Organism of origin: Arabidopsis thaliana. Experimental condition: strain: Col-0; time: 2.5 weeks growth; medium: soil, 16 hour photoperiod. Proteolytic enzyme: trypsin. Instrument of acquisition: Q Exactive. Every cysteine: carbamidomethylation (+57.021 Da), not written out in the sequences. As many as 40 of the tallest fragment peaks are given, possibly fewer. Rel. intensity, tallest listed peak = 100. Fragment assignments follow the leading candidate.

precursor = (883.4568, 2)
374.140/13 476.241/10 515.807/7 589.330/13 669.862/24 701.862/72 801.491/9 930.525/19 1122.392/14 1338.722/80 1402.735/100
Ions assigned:
y4	476.241
y5	589.330
y7	801.491
y8	930.525
y12	1402.735
y12²⁺	701.862
y12-CH4SO	1338.722
y12-CH4SO²⁺	669.862
internal-PEM(+15.99)	374.140
Interpretation: TYVPEM(+15.99)VEVLIDSVR (probable, 90%)
Formula: C78H128N18O26S
Matched intensity: 94%
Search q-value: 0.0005
Observed mass: 1764.899 Da
Residues the ladder does not order: T1-V3, P4-V7, V9-L10, D12-R15